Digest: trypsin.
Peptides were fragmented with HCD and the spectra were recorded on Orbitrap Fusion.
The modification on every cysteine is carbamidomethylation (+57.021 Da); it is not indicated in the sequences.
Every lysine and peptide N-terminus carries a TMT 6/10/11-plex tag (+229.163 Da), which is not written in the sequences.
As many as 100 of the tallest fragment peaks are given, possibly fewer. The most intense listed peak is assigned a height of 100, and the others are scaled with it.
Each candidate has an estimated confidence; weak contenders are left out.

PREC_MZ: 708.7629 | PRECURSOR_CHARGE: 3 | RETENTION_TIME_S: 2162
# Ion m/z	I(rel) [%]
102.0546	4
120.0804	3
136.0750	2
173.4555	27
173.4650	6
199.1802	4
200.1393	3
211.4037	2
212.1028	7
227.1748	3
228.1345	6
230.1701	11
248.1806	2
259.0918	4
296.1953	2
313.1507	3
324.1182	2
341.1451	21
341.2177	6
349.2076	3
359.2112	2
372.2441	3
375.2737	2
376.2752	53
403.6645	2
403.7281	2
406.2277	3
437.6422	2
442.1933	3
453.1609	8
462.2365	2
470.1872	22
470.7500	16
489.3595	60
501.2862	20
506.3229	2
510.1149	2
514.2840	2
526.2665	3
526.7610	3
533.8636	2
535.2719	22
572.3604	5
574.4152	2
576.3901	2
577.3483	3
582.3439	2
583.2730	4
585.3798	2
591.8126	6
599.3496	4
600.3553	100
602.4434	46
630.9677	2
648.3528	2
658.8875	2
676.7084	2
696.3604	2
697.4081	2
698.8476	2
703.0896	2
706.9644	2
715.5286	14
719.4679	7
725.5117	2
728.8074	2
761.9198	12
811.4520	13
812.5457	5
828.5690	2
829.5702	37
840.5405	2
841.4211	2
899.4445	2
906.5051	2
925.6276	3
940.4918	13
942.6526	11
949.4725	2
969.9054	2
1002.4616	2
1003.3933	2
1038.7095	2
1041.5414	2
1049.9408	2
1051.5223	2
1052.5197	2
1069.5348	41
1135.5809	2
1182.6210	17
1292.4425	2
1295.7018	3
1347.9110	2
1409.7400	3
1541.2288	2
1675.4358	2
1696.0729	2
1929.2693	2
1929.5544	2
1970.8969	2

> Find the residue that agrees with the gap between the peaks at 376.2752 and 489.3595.
For a gap of 113.0843, the match is leucine or isoleucine (L/I), with residue mass 113.0841.

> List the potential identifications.
AAEVPNEELINLLLK
Match confidence: 0.99

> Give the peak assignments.
376.2752 is y1, 489.3595 is y2, 602.4434 is y3, 715.5286 is y4, 829.5702 is y5, 942.6526 is y6, 372.2441 is b2, 501.2862 is b3, 600.3553 is b4, 697.4081 is b5, 811.4520 is b6, 940.4918 is b7, 1069.5348 is b8, 1182.6210 is b9, 1295.7018 is b10, 1409.7400 is b11, 812.5457 is y5-NH3, 925.6276 is y6-NH3, 1038.7095 is y7-NH3, 582.3439 is b4-H2O, 1051.5223 is b8-H2O, 572.3604 is a4, 1041.5414 is a8, 703.0896 is parent-NH3^3, 199.1802 is int. LI-CO, 200.1393 is int. IN-CO, 212.1028 is int. PN, 227.1748 is int. LI, 228.1345 is int. IN, 259.0918 is int. EE, 341.1451 is int. PNE, 341.2177 is int. LIN, 470.1872 is int. PNEE, 583.2730 is int. PNEEL, 696.3604 is int. PNEELI, 102.0546 is E immonium, 230.1701 is tag ion

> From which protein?
Intermembrane lipid transfer protein VPS13C (VPS13C, Q709C8), residues 900 to 914.